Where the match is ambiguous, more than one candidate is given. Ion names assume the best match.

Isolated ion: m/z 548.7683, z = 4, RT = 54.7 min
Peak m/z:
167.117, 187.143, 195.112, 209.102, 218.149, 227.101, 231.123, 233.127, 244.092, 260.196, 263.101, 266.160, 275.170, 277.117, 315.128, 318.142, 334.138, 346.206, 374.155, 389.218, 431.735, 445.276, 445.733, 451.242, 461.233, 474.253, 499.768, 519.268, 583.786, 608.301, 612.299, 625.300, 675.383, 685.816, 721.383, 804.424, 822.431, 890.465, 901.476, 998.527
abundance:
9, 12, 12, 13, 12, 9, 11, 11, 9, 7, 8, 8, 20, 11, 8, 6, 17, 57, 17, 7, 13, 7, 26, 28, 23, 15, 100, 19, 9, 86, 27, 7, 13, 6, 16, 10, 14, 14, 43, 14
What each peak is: 209.102 = internal HA, 218.149 = y2, 231.123 = y5++, 244.092 = internal DAG, 263.101 = internal FD, 266.160 = b2, 275.170 = y3, 277.117 = internal FE, 315.128 = internal DAGA, 318.142 = internal PYG, 334.138 = internal FEG, 346.206 = y4, 445.733 = b8++, 461.233 = y5, 474.253 = b4, 519.268 = b9++, 583.786 = b10++, 608.301 = y6, 612.299 = b11++, 685.816 = b12++, 721.383 = y7, 804.424 = y8-H2O, 822.431 = y8, 890.465 = b8
Sequences that fit:
* KHHAPYGVFEGM(+15.99)TIFDAGAK [99%]
PTMs: oxidation on M12; Chemical formula: C100H146N26O28S; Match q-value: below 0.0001; Neutral mass: 2191.044 Da; Residues whose order the peaks leave open: K1-H2, H3-A4, P5-V8, A19-K20

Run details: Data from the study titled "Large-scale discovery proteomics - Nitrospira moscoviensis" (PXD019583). Sample from Nitrospira moscoviensis. Conditions of this sample: run type: fraction series; strain: M-1; genome: NZ_CP011801.1; material: cells; medium: NOB mineral salts medium with nitrite; setting: membrane bioreactor, steady state; extract: soluble protein fraction, high pH reversed-phase fractionated; fraction: high pH fraction 6. Proteins were subjected to digestion with trypsin. Spectrometer: Q Exactive.